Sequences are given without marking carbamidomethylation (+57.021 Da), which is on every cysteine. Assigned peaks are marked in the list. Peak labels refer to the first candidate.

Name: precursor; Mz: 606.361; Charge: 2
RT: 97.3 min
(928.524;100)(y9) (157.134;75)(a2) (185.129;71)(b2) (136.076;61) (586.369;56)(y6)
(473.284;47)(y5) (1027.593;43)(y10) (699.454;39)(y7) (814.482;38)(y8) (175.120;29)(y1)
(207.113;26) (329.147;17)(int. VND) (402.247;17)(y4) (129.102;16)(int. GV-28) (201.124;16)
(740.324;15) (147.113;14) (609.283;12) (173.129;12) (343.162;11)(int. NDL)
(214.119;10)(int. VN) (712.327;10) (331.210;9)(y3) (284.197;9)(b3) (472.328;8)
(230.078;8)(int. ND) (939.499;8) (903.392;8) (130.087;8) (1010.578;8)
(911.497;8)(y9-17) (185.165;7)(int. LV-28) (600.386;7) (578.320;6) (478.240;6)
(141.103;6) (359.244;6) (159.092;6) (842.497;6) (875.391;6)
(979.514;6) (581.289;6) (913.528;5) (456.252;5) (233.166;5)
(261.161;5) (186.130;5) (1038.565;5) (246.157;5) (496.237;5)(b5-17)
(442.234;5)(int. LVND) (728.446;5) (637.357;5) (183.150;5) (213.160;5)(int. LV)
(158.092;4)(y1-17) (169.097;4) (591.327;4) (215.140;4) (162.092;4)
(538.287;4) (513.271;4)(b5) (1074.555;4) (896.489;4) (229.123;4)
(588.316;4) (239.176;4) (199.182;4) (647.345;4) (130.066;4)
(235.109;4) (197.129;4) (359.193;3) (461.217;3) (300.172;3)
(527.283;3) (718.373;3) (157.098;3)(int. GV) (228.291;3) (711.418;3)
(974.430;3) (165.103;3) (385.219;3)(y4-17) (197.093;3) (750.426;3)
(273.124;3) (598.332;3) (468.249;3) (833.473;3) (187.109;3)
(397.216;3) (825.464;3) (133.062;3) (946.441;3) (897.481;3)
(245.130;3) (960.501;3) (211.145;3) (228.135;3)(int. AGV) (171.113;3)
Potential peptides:
  ALVNDLLAAGVR [confident]
Modifications: none
Calculated mass: 1210.7034 Da
Share of listed intensity explained: 59%
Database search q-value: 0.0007

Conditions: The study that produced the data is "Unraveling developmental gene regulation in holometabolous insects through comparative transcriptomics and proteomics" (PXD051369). Taxonomy: Bombyx mori. The sample: material: whole animal; time: pupa, day 3 post-pupation; stage: pupa. Digestion of the proteins employed trypsin. Spectra were recorded on Orbitrap Exploris 480 using HCD fragmentation.